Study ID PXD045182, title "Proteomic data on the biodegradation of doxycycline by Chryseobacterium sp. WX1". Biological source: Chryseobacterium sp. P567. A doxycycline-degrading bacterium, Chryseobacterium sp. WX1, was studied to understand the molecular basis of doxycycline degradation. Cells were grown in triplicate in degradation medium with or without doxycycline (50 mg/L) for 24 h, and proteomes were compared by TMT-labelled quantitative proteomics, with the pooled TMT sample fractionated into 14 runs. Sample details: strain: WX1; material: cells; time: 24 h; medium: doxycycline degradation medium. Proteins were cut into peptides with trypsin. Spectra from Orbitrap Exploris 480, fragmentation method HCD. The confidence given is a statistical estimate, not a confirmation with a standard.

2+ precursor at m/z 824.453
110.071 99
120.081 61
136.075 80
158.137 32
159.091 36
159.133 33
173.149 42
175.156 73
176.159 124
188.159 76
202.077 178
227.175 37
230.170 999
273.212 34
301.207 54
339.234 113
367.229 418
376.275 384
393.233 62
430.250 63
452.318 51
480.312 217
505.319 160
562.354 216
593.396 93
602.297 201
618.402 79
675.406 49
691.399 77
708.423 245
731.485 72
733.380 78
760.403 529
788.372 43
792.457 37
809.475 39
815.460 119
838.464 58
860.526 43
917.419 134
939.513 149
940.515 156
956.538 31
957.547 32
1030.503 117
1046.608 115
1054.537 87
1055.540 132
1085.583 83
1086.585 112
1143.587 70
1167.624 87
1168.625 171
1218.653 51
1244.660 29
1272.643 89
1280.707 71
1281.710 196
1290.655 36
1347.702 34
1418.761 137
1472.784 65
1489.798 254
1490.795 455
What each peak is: 376.275 = y1 +K[TMT6plex], 505.319 = y2 +E, 618.402 = y3 +L, 731.485 = y4 +L, 860.526 = y5 +E, 1046.608 = y6 +W, 1218.653 = y8 +GD, 1347.702 = y9 +E, 301.207 = b1 +[TMT6plex]-A, 430.250 = b2 +E, 602.297 = b4 +GD, 788.372 = b5 +W, 917.419 = b6 +E, 1030.503 = b7 +L, 1143.587 = b8 +L, 273.212 = a1, 159.091 = Imm-W, 230.170 = whole tag
Proposed sequence: [TMT6plex]-AEGDWELLEK[TMT6plex], almost certain
Chemical formula: C69[13C]8H120N14[15N]2O23 | Intensity explained: 32% | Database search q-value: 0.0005 | Observed mass: 1646.891 Da | Residues whose order the peaks leave open: G3-D4